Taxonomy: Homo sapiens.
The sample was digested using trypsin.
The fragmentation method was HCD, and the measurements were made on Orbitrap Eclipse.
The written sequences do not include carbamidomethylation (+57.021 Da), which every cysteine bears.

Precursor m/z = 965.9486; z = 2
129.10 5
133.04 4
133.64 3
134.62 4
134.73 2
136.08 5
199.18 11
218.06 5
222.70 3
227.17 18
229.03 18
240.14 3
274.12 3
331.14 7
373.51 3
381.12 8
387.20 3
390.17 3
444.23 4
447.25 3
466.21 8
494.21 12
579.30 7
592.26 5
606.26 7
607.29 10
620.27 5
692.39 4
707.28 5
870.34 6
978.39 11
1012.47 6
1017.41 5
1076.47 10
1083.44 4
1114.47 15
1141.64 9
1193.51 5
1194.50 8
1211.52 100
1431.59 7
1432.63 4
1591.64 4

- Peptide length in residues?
  The peptide is 16 residues long.

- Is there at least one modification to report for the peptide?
  No.

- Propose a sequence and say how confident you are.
  ILLCGYPPFYDENDSK
Estimated probability: 99%

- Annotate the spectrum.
  592.26 is y5; 707.28 is y6; 870.34 is y7; 1017.41 is y8; 1114.47 is y9; 1211.52 is y10; 606.26 is y10++; 1431.59 is y12; 1591.64 is y13; 227.17 is b2; 129.10 is y1-H2O; 1193.51 is y10-H2O; 1194.50 is y10-NH3; 199.18 is a2; 218.06 is internal CG; 274.12 is internal LC; 331.14 is internal LCG; 381.12 is internal CGY; 387.20 is internal LLC; 444.23 is internal LLCG; 494.21 is internal LCGY; 620.27 is internal PPFYD; 133.04 is immonium C(cam); 136.08 is immonium Y

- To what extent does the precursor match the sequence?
  A theoretical m/z of 965.9482 puts the error at +0.4 ppm.

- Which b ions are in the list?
  b2.

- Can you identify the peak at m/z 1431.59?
  You are looking at y12 at m/z 1431.59, which corresponds to the last 12 residues (GYPPFYDENDSK), charge 1+.

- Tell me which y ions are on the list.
  y5, y6, y7, y8, y9, y10, y12 and y13.